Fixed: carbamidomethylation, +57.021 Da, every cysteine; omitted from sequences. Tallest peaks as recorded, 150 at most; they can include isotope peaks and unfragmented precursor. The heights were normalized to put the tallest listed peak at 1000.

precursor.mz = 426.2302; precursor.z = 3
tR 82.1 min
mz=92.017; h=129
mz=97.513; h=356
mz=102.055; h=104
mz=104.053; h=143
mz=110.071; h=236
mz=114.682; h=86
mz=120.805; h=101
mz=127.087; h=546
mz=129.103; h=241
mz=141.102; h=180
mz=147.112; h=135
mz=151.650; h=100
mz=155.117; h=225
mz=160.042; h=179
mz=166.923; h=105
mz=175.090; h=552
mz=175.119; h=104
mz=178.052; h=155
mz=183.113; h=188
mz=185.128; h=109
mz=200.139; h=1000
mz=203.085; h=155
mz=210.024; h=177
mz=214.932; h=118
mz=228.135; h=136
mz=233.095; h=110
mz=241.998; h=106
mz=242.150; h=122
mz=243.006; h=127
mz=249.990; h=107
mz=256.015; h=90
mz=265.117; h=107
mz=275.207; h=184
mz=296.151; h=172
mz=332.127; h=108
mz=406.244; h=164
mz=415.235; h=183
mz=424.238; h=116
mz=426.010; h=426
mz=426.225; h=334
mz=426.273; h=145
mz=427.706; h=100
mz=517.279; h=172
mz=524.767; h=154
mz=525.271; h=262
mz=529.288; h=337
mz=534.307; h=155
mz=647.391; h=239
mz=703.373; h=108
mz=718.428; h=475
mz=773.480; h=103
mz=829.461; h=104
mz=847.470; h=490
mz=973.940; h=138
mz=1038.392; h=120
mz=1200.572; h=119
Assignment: NIAMEALQMKK
Posterior probability: 99%
Alternative assignments: none close
PTMs: none; Explained intensity: 37%; Bond coverage: 8 of 10; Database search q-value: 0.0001; Observed mass: 1275.669 Da
Ion assignments:
147.112,y1
275.207,y2
406.244,y3
534.307,y4
647.391,y5
718.428,y6
847.470,y7
424.238,y7++
228.135,b2
129.103,y1-H2O
517.279,y4-NH3
829.461,y7-H2O
415.235,y7-H2O++
200.139,a2
332.127,int(AME)
102.055,immonium E
104.053,immonium M

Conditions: The study's record names Leishmania tarentolae and Trypanosoma cruzi cruzi. Digestion protease: trypsin. MS/MS acquired on Q Exactive.